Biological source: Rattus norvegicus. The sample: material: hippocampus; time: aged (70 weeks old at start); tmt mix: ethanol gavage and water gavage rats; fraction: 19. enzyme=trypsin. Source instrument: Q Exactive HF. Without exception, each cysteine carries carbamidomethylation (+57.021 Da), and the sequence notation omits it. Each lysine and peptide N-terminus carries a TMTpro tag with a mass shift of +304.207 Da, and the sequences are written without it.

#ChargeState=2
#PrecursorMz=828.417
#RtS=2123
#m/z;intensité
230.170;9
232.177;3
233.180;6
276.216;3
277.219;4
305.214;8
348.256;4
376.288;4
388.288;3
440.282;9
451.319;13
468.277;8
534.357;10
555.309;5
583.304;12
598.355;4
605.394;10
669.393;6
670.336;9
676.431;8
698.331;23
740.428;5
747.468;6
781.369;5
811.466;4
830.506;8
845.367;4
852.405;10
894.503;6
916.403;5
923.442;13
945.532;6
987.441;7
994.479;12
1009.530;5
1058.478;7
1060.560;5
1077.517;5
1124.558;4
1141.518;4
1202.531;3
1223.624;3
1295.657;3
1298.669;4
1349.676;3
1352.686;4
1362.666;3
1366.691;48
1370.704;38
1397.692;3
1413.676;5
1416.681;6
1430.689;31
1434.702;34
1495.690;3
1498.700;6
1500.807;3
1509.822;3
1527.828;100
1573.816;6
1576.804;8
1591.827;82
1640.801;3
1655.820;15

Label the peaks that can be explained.
mz,ion
451.319,y1
598.355,y2
669.393,y3
740.428,y4
811.466,y5
468.277,b1
583.304,b2
698.331,b3
845.367,b4
916.403,b5
987.441,b6
1058.478,b7
534.357,y2-CH4SO
605.394,y3-CH4SO
676.431,y4-CH4SO
747.468,y5-CH4SO
894.503,y6-CH4SO
1009.530,y7-CH4SO
1124.558,y8-CH4SO
781.369,b4-CH4SO
852.405,b5-CH4SO
923.442,b6-CH4SO
994.479,b7-CH4SO
1141.518,b8-CH4SO
440.282,a1
555.309,a2
670.336,a3
1655.820,precursor
305.214,tag ion

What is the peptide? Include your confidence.
YDDM(+15.99)AAAM(+15.99)K
Est. probability: 99%
Competing matches: none close

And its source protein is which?
14-3-3 protein gamma (Ywhag, P61983), residues 20 to 28; the same sequence is also encoded elsewhere (other genes: 1).

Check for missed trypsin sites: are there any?
No.

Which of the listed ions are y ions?
y1, y2, y3, y4 and y5.

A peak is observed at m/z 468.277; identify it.
m/z 468.277 corresponds to b1, i.e. the first residue (Y), charge 1+.